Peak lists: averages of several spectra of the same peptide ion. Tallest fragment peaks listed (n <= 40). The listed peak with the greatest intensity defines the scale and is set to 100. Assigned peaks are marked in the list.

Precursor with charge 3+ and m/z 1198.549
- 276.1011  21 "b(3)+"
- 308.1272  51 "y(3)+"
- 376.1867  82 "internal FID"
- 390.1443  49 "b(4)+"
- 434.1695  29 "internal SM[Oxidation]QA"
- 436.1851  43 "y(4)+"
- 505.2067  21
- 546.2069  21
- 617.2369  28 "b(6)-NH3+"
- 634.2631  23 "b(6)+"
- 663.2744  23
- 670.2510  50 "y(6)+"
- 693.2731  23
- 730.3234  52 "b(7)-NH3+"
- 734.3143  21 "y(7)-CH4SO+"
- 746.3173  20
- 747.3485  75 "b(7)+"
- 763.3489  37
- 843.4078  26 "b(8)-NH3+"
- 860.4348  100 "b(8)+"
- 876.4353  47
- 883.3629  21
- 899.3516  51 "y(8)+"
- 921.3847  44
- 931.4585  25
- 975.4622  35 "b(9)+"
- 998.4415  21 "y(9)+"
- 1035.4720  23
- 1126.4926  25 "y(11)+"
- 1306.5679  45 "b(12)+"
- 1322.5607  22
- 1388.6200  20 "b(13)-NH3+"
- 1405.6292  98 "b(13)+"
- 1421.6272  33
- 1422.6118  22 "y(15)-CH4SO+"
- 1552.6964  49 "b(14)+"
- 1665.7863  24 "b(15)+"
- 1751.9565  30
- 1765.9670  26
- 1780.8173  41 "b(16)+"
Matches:
1) SGMNPFLLDSEDVFIDLLTDSGTGAVTQSM[Oxidation]QAAM[Oxidation]	99%
Modified residues: oxidation on M30 and oxidation on M34
Bond coverage: 17 of 33

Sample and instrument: The material is from Escherichia coli. Fragmentation was done with HCD.